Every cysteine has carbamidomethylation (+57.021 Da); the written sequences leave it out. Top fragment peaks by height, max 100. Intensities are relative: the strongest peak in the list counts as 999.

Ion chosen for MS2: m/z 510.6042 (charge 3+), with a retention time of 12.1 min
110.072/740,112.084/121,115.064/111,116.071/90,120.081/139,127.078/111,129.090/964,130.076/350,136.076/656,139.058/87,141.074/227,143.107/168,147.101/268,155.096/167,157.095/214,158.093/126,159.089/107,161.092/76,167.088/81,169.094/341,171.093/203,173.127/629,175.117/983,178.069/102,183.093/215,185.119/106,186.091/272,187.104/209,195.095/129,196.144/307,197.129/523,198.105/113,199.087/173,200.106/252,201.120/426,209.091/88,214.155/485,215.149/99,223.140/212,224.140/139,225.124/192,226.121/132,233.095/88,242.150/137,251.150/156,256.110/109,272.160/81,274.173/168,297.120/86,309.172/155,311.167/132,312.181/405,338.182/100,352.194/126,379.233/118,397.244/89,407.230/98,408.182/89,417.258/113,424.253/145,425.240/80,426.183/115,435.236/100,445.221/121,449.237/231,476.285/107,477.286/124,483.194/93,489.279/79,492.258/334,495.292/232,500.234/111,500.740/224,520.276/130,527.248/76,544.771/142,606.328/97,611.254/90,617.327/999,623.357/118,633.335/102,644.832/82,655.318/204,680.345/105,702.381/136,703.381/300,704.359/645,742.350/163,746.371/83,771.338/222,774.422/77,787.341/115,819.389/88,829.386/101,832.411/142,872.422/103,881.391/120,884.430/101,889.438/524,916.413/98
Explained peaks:
y1 +R	175.117
y2 +H	312.181
y3 +H	449.237
y3²⁺	225.124
y4 +A	520.276
y5 +P	617.327
y5²⁺	309.172
y6 +S	704.359
y7 +Q	832.411
y8 +G	889.438
y8²⁺	445.221
y10²⁺ +AQ	544.771
y12²⁺ +SL	644.832
b2 +QL	242.150
y1-NH3	158.093
y8-NH3	872.422
y9-NH3²⁺	500.740
b2-H2O	224.140
b3-H2O	311.167
b4-H2O	424.253
b4-NH3	425.240
b5-H2O	495.292
b6-H2O	623.357
a2	214.155
SLA internal	272.160
Imm-H	110.072
Best match: QLSLAQGQSPAHHR
Conf.: very high
PTMs: none
Formula: C64H104N24O20
Precursor mass error: +3.2 ppm
Cleavages seen: 10 of 13
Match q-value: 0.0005
Protein match: Xylosyl- and glucuronyltransferase LARGE1 (Large1, Q9Z1M7)
Residues: 82-95
Precursor neutral mass: 1528.791 Da

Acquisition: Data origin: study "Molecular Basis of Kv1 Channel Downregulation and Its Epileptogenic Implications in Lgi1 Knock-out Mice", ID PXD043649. organism=Mus musculus. The sample: extract: anti-Kv1.2 immunoprecipitate (CHAPS-solubilised). Digestion enzyme: trypsin. Mass spectrometer used: Q Exactive.